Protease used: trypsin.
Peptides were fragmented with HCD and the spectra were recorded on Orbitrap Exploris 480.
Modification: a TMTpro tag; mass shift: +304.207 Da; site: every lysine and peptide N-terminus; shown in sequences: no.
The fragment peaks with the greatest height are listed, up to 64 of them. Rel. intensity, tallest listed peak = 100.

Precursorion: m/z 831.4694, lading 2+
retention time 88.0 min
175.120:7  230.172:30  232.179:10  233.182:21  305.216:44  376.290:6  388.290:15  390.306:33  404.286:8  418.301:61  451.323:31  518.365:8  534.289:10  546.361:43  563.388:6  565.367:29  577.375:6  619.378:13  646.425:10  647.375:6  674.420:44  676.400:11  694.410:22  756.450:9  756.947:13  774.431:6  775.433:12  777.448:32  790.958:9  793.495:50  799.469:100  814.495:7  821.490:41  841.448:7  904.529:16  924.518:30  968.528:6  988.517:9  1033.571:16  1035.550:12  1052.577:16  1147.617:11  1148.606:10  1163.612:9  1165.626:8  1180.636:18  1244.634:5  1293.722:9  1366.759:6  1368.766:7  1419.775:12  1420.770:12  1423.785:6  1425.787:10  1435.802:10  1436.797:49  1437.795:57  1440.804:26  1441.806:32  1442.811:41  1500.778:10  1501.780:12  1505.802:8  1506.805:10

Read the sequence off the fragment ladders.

The precursor appears at m/z 831.4694 with charge 2+; its neutral mass is 1660.924 Da.

y ladder as read from the C-terminus, with water plus a proton (19.018) as the base:
y1 451.323: +432.305 = K(+304.21)
y2 565.367: +114.044 = N
y3 694.410: +129.043 = E
y4 841.448: +147.038 = M(+15.99)
y5 988.517: +147.069 = F
y7 1244.634: +256.117 = perhaps Q + Q
What remains between the final y ion and the whole peptide (MH+)? 417.30 = L/I with the terminal +304.21

Reading the b ions from the N-terminus, with a proton (1.007) as the start:
b1 418.301: +417.294 = L/I with the terminal +304.21
b2 546.361: +128.060 = Q
b3 674.420: +128.059 = Q
b4 821.490: +147.070 = F
b5 968.528: +147.038 = M(+15.99)
Taking water and the last b ion from MH+ leaves 675.39 = unidentified residues

Assigned peptide LQQFM[Oxidation]ENK, theoretical mass 1660.910 Da. The mass differences alone cannot distinguish L from I.

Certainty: 99%
Labelled peaks: [(305.216, "cleaved tag"), (390.306, "a1"), (418.301, "b1"), (451.323, "y1"), (518.365, "a2"), (546.361, "b2"), (565.367, "y2"), (646.425, "a3"), (674.420, "b3"), (676.400, "y3-H2O"), (694.410, "y3"), (777.448, "y4-CH4SO"), (793.495, "a4"), (799.469, "precursor-CH4SO²⁺"), (821.490, "b4"), (841.448, "y4"), (904.529, "b5-CH4SO"), (924.518, "y5-CH4SO"), (968.528, "b5"), (988.517, "y5"), (1033.571, "b6-CH4SO"), (1052.577, "y6-CH4SO"), (1147.617, "b7-CH4SO"), (1180.636, "y7-CH4SO"), (1244.634, "y7")]